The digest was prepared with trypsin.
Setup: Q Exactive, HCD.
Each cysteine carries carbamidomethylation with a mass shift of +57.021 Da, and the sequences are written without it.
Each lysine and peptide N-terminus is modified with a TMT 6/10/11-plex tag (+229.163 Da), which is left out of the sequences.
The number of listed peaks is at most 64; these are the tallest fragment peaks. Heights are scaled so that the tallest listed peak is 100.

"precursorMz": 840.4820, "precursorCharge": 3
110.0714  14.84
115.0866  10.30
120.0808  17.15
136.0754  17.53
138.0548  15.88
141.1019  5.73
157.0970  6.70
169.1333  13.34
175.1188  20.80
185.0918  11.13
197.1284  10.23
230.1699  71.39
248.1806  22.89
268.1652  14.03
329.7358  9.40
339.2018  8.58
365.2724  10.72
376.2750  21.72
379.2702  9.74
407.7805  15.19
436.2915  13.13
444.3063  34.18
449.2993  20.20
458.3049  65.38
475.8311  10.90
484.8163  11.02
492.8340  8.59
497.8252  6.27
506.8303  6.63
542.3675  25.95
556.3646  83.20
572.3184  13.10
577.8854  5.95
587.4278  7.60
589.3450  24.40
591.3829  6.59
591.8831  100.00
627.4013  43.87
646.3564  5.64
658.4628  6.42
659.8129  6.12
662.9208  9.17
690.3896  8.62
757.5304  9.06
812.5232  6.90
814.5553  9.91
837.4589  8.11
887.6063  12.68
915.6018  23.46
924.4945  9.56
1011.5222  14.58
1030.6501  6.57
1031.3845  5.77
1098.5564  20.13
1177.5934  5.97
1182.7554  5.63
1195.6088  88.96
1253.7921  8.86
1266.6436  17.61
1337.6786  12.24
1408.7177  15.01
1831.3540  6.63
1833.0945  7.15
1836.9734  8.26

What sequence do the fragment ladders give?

At charge 3+, a precursor m/z of 840.4820 gives a neutral mass of 2518.424 Da.

We read the y series from the C-terminus, starting from water plus a proton (19.018):
y1 175.1188: +156.1010 = R
y ion 589.3450: +414.2262 = a stretch of undetermined residues
y ion 690.3896: +101.0446 = T
y ion 837.4589: +147.0693 = F
y ion 924.4945: +87.0356 = S
y ion 1011.5222: +87.0277 = S
y ion 1098.5564: +87.0342 = S
y ion 1195.6088: +97.0524 = P
y ion 1266.6436: +71.0348 = A
y ion 1337.6786: +71.0350 = A
y ion 1408.7177: +71.0391 = A
From the last y ion to the whole peptide (MH+): 1110.71 = a stretch of undetermined residues

b ions: N-terminus first, starting mass one proton (1.007):
b1 587.4278: +586.4205 = K(+229.16) with the terminal +229.16
b2 658.4628: +71.0350 = A
b3 757.5304: +99.0676 = V
b4 814.5553: +57.0249 = G
b5 915.6018: +101.0465 = T
b ion 1182.7554: +267.1536 = a stretch of undetermined residues
b ion 1253.7921: +71.0367 = A

Joining the ladders at b 915.6018 and y 1408.7177: 196.12 = possibly P + V

What the steps support is KAVGT[196.12]AAAPSSSFT[414.2262]R; they leave the rest open.

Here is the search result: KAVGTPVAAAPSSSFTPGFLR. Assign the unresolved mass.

The gap of 196.12 is PV, calculated 196.121.
The gap of 414.2262 is PGFL, calculated 414.227.
Whole peptide: calculated 2518.431 Da, measured 2518.424.

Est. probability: 99%
Explained peaks: imm. F (120.0808); internal VG (157.0970); internal PV-CO (169.1333); y1 (175.1188); internal PS (185.0918); internal PV (197.1284); tag ion (230.1699); internal PVA (268.1652); b2++ (329.7358); internal PVAA (339.2018); b3++ (379.2702); b4++ (407.7805); b5-H2O++ (449.2993); b5++ (458.3049); b6-H2O++ (497.8252); b6++ (506.8303); b7++ (556.3646); y5-NH3 (572.3184); b1 (587.4278); y5 (589.3450); b8++ (591.8831); b9++ (627.4013); b2 (658.4628); b10++ (662.9208); y6 (690.3896); b3 (757.5304); b4 (814.5553); y7 (837.4589); a5 (887.6063); b5 (915.6018); y8 (924.4945); y9 (1011.5222); y10 (1098.5564); y11-H2O (1177.5934); b8 (1182.7554); y11 (1195.6088); b9 (1253.7921); y12 (1266.6436); y13 (1337.6786); y14 (1408.7177)